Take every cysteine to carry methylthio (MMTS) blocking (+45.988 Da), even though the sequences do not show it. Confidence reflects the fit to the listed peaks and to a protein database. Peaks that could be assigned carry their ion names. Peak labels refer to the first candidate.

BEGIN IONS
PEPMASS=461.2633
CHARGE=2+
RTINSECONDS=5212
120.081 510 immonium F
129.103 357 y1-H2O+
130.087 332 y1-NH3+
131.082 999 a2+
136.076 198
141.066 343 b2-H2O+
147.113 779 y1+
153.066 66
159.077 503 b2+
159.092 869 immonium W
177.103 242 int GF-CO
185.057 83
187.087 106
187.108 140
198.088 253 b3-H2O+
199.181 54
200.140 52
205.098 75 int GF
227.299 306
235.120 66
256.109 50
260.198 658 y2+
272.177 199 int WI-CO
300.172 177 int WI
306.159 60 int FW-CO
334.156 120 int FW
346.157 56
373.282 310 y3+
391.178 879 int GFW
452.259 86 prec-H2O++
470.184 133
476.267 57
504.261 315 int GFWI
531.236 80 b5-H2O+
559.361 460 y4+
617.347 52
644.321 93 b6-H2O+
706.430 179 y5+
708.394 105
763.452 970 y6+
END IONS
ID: GTGFWILK (0.99)
Elemental formula: C46H68N10O10; Precursor mass error: +0.1 ppm; Explained intensity: 87%; Bonds covered: 6 of 7; Observed mass: 920.512 Da

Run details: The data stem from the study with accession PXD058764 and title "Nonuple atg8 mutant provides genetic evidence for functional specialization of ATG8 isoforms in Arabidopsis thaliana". The sample was taken from Arabidopsis thaliana. Sample details: strain: Col-0; material: seedlings, 7-day-old; extract: streptavidin pull-down of biotinylated proteins, on-bead trypsin digest. Proteins were digested with trypsin. MS instrument: Orbitrap Exploris 480 | fragmentation: HCD.